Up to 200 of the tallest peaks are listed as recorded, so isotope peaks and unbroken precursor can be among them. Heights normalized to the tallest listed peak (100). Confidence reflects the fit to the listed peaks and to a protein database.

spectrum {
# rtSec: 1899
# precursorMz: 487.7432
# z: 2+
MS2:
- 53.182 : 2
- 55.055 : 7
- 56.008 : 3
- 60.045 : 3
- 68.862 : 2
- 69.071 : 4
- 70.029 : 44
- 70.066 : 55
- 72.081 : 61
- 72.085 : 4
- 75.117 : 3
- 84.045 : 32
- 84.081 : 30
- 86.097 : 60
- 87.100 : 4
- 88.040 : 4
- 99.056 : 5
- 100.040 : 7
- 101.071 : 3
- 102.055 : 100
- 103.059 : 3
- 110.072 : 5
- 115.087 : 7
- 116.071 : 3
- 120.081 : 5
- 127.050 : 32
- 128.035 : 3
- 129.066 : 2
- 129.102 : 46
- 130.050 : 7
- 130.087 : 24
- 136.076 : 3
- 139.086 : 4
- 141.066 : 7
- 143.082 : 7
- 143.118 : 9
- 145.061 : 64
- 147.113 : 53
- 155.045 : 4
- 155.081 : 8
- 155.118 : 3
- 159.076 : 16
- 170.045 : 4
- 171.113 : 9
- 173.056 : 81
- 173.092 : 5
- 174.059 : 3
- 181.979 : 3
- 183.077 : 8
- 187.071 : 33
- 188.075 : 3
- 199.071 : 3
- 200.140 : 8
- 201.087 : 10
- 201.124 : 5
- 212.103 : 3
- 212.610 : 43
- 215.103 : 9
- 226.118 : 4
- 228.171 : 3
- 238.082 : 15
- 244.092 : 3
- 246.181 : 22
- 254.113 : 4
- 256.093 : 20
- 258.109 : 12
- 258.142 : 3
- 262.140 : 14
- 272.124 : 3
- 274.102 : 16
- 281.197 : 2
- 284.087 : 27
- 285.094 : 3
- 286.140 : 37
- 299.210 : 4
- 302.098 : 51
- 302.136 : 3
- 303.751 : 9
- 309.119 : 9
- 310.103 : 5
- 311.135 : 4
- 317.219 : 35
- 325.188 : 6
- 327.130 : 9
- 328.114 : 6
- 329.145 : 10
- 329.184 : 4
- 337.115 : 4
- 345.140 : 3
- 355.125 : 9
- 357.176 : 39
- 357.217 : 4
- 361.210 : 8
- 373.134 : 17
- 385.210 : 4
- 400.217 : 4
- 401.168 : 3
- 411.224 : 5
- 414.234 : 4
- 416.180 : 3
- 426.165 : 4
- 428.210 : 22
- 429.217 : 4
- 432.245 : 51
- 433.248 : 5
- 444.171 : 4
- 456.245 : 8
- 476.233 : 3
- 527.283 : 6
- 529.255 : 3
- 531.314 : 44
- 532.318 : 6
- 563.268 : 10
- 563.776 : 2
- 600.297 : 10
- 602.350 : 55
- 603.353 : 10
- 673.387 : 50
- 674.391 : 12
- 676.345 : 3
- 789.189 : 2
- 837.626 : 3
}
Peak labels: y1 = 147.11, y2 = 246.18, y3 = 317.22, y4 = 432.25, y5 = 531.31, y6 = 602.35, y7 = 673.39, b2 = 173.06, b3 = 302.10, b4 = 373.13, b5 = 444.17, y1-H2O = 129.10, y1-NH3 = 130.09, y2-H2O = 228.17, y3-H2O = 299.21, y4-H2O = 414.23, b2-H2O = 155.05, b3-H2O = 284.09, b4-H2O = 355.13, b5-H2O = 426.17, a1 = 88.04, a2 = 145.06, a3 = 274.10, a4 = 345.14, a5 = 416.18, internal-AA-CO = 115.09, internal-AA = 143.08, internal-AV-CO = 143.12, internal-GE-CO = 159.08, internal-AV = 171.11, internal-EA-CO = 173.09, internal-EA-H2O = 183.08, internal-GE = 187.07, internal-EA = 201.09, internal-VD = 215.10, internal-EAA-H2O = 254.11, internal-GEA = 258.11, internal-EAA = 272.12, internal-AVD = 286.14, internal-GEAA = 329.15, internal-AAVD = 357.18, internal-VDAV = 385.21, Imm-V = 72.08, Imm-E-H2O = 84.05, Imm-K-NH3 = 84.08, Imm-E = 102.06, Imm-E 13C = 103.06, b2 13C = 174.06, internal-GE 13C = 188.08, y4 13C = 433.25, y5 13C = 532.32, y6 13C = 603.35, y7 13C = 674.39
ID: N[Deamidated]GEAAVDAVK (prob. 99%)
Mods: deamidation on N1 | Theoretical neutral mass: 973.4716 Da | Precursor mass error: +0.2 ppm | Share of listed intensity explained: 67% | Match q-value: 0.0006 | Protein: Exopolysaccharide export protein/domain GumC/Wzc1 (GumC) (R53137_KAKDMLNK_00104, A0ABN9YNG7) | Taxon: Fructobacillus tropaeoli | Residues whose order the peaks leave open: N1-G2

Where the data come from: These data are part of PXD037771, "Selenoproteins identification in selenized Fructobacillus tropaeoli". Sample: Fructobacillus tropaeoli. Sample details: strain: CRL 2034; material: cell-free extract; medium: MRSf; time: 24 h growth; extract: size-exclusion chromatography selenium peak fraction, trypsin digest. Digestion protease: trypsin. MS/MS on Q Exactive HF, fragmentation by HCD.